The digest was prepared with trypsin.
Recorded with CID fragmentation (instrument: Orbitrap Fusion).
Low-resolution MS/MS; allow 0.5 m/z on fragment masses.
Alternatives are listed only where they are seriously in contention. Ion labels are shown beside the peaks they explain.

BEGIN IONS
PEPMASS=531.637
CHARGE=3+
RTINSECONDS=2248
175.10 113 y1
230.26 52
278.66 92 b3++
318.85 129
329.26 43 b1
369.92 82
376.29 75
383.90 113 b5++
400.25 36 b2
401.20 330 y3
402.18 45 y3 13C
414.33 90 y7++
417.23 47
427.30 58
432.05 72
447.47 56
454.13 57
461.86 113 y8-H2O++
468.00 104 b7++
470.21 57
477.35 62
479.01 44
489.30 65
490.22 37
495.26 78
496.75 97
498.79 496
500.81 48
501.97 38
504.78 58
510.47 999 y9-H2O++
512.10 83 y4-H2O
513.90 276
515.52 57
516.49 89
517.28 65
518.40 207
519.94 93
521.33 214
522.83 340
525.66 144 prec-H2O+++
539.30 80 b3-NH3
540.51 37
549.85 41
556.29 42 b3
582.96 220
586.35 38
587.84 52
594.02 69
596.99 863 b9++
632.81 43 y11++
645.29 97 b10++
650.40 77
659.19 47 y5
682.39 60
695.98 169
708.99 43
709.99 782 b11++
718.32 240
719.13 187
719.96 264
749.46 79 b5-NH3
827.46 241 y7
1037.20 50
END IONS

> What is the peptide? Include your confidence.
(tmt)-VARPLPAEEPER
ID confidence: 99%

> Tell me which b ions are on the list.
b1, b2, b3, b5, b7, b9, b10 and b11.

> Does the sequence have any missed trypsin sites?
No missed sites.

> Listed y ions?
y1, y3, y5, y7 and y11.

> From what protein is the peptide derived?
DNA (cytosine-5)-methyltransferase 1 (DNMT1, P26358), residues 213 to 224.